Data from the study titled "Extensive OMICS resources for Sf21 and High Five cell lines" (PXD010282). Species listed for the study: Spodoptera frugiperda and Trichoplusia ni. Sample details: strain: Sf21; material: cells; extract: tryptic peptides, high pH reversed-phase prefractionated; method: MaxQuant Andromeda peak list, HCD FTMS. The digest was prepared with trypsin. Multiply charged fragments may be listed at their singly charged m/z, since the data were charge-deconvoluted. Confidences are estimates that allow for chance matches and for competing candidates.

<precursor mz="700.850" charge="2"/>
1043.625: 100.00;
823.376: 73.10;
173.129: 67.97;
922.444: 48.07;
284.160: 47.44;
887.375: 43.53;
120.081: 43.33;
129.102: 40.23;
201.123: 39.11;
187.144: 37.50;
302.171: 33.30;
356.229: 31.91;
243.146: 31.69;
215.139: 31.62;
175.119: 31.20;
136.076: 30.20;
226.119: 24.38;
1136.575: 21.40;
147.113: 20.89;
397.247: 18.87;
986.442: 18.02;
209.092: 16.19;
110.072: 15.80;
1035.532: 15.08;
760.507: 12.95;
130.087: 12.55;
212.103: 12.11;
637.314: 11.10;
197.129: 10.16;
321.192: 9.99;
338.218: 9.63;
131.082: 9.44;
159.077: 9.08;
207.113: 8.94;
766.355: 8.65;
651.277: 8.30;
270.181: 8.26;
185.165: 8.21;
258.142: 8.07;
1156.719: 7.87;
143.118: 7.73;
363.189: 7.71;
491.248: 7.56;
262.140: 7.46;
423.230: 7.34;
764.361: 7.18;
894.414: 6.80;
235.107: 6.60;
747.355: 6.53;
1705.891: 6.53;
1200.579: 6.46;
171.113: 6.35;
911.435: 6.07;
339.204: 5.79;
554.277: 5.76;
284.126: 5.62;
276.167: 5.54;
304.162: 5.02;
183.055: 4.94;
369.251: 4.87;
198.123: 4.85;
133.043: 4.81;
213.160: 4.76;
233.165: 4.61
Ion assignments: 120.081 (imm(F)), 173.129 (a2), 175.119 (y1), 201.123 (b2), 270.181 (internal LVG), 276.167 (y2), 284.160 (b3-H2O), 302.171 (b3), 397.247 (b4-H2O), 554.277 (y4), 637.314 (y5-CH4SO), 766.355 (y6-CH4SO), 823.376 (y7-CH4SO), 887.375 (y7), 922.444 (y8-CH4SO), 986.442 (y8), 1035.532 (y9-CH4SO), 1136.575 (y10-CH4SO), 1200.579 (y10)
Best match: SITLVGEM[Oxidation]MFTR, 0.95
Calculated monoisotopic mass: 1399.6840 Da; Order not fixed by the main ion series: S1-I2, G6-M8, M9-F10